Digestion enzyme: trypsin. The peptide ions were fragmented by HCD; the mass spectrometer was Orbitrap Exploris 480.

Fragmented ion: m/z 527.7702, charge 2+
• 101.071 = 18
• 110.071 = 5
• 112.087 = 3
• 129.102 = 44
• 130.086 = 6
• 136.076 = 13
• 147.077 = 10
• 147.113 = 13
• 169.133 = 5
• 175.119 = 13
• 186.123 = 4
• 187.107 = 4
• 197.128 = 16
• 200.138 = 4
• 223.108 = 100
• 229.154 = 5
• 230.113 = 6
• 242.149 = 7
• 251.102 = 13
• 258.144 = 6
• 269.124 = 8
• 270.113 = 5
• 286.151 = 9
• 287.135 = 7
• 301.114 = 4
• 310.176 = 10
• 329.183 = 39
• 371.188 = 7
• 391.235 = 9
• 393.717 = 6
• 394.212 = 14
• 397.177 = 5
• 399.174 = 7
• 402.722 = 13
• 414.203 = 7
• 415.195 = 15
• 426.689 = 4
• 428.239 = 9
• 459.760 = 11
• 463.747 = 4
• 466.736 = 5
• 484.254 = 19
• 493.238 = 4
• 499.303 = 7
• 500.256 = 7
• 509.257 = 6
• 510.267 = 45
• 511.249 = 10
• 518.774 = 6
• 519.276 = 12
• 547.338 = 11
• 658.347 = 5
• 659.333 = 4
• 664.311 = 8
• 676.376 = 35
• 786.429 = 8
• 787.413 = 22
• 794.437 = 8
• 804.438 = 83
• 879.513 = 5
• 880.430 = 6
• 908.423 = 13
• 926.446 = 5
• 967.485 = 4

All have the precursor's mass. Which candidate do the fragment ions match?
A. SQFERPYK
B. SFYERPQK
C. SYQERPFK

C fits best. Series b and y, matched ions: 5 for A, 5 for B and 11 for C.

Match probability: 99%
Peak identities: 101.071: imm. Q, 112.087: imm. R-17, 129.102: y1-18, 130.086: y1-17, 136.076: imm. Y, 147.113: y1, 223.108: a2, 251.102: b2, 286.151: internal ER, 391.235: y3, 393.717: y6-18^2, 394.212: y6-17^2, 402.722: y6^2, 484.254: y7^2, 518.774: parent-18^2, 547.338: y4, 664.311: b5, 676.376: y5, 786.429: y6-18, 787.413: y6-17, 804.438: y6, 880.430: a7, 908.423: b7, 967.485: y7